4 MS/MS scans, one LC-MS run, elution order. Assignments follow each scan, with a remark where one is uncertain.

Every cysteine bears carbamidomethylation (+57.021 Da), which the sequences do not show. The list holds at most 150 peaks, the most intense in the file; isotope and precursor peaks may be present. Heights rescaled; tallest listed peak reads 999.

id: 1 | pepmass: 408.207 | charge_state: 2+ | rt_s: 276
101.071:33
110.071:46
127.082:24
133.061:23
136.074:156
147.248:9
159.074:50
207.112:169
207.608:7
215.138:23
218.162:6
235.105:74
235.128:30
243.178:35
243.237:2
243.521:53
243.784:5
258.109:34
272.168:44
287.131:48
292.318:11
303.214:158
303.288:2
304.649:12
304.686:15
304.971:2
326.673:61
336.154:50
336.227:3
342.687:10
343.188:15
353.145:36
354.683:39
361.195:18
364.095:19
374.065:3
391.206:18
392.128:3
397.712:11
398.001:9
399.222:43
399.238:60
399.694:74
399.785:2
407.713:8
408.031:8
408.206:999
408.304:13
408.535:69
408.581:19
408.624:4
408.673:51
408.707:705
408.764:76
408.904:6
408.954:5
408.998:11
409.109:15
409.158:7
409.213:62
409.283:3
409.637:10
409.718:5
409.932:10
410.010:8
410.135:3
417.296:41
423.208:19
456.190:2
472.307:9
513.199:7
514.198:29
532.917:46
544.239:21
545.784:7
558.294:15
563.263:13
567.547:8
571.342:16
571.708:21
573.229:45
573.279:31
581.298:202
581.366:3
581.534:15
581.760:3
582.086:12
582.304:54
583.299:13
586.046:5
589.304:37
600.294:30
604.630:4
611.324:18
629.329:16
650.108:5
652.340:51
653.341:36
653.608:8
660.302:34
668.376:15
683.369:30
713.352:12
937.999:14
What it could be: unassigned

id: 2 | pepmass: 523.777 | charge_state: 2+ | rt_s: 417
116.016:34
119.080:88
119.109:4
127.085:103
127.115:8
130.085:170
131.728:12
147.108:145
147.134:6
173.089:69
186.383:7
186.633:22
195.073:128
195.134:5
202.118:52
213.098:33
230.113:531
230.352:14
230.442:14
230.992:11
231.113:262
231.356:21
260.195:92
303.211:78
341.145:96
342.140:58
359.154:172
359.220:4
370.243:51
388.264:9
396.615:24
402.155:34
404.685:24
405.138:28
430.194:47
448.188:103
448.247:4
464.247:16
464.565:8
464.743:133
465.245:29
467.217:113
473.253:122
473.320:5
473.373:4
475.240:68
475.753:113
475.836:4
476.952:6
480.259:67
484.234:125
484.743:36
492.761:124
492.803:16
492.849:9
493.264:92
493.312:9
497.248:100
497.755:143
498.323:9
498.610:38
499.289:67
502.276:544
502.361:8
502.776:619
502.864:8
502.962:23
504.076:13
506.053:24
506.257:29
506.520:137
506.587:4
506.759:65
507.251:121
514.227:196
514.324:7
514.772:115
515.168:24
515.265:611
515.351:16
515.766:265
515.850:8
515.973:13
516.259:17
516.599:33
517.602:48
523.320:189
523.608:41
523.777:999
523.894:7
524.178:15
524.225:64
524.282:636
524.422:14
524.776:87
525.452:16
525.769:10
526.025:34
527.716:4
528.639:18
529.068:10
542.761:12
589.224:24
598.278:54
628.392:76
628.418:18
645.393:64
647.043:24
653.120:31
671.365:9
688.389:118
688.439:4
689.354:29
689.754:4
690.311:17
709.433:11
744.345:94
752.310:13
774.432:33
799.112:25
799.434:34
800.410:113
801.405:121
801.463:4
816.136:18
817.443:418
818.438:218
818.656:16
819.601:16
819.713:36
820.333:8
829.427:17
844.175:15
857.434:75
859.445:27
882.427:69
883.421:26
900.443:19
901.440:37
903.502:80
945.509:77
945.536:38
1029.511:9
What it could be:
* TQEK(carb)EQIK (85%)
Fragment matches:
y2	260.195
y5	688.389
y6	817.443
y7	945.509
y7^2	473.253
b2	230.113
b3	359.154
b7	900.443
y1-NH3	130.085
y3-H2O	370.243
y4-H2O	499.289
y5-NH3	671.365
y6-H2O	799.434
y6-NH3	800.410
y7-H2O^2	464.247
y7-NH3^2	464.743
b3-H2O	341.145
b7-H2O	882.427
a2	202.118
precursor-H2O^2	514.772
precursor-NH3^2	515.265
precursor^2	523.777
EK(carb)E internal	430.194
y7-NH3^2 13C	465.245
precursor-NH3^2 13C	515.766

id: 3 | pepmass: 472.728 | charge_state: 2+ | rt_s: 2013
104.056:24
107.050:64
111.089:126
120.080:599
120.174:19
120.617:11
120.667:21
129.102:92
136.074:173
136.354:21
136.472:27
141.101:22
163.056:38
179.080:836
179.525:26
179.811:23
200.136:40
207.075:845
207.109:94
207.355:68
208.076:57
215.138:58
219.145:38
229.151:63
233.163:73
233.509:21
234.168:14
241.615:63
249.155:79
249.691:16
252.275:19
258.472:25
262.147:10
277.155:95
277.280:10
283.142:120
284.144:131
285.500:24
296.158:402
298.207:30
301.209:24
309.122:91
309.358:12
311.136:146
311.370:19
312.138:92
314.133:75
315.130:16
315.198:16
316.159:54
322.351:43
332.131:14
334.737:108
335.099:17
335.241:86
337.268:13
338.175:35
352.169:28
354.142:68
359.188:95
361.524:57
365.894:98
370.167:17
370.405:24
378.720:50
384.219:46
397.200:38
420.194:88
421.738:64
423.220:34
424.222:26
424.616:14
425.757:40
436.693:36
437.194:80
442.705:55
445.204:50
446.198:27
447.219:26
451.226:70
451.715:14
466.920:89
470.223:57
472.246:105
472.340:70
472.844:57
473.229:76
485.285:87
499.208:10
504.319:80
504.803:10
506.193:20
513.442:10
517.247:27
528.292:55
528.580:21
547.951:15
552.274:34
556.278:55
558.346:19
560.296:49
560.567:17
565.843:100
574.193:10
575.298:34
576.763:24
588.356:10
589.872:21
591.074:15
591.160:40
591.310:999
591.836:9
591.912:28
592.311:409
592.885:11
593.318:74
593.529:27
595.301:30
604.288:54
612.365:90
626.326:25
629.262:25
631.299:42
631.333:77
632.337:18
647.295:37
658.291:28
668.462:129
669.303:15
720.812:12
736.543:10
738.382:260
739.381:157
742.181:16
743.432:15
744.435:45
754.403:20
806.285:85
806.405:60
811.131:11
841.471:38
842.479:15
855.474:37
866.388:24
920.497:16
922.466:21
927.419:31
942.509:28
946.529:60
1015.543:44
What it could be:
* (carb)-YFPAFEK (55%)
Fragment matches:
y3	423.220
y5	591.310
y5^2	296.158
y6	738.382
b1	207.075
b2	354.142
b5	669.303
y1-H2O	129.102
a1	179.080
PAFE internal	445.204
immonium F	120.080
immonium Y	136.074
y5 13C	592.311
y5 13C2	593.318
y6 13C	739.381

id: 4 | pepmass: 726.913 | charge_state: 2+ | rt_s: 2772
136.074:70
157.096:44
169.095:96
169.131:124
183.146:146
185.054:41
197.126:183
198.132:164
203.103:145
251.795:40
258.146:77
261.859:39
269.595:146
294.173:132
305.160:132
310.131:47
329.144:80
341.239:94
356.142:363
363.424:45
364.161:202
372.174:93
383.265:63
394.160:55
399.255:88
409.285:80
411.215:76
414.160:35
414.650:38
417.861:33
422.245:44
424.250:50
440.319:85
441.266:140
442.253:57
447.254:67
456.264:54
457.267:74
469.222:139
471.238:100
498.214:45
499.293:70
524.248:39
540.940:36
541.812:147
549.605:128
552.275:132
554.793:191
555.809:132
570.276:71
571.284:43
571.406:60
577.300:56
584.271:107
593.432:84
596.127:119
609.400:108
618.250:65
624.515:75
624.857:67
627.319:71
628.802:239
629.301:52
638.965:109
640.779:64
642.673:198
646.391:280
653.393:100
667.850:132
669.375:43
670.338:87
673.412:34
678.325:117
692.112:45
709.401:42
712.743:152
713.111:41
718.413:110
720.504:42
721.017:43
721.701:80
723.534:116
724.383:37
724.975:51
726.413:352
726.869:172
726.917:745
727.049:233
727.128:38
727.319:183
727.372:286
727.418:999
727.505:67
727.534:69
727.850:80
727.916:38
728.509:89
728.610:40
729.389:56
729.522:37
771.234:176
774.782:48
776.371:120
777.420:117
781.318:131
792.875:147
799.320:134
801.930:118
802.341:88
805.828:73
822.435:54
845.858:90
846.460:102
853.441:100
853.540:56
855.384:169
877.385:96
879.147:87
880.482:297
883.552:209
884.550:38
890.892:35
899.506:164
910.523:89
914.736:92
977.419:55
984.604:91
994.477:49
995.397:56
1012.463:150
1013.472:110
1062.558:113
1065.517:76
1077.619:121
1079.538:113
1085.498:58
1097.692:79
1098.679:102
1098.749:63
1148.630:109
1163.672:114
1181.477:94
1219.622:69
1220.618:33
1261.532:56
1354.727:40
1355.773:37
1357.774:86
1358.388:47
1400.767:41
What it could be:
* PEELTPLILATQK (30%)
Fragment matches:
y4	447.254
y6	673.412
y8	883.552
y9	984.604
y10	1097.692
y12	1355.773
b3	356.142
b4	469.222
b5	570.276
b10	1077.619
y2-NH3	258.146
y12-H2O^2	669.375
b5-H2O	552.275
precursor-NH3^2	718.413
precursor^2	726.917
b5 13C	571.284
y8 13C	884.550

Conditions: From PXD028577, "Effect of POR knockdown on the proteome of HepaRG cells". Organism(s): Homo sapiens. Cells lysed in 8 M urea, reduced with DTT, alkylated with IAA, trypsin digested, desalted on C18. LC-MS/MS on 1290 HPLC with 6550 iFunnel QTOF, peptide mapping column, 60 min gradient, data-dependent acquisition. Experimental condition: strain: HepaRG; material: differentiated HepaRG cells. The protease here was trypsin. The instrument used was 6550 iFunnel Q-TOF LC/MS.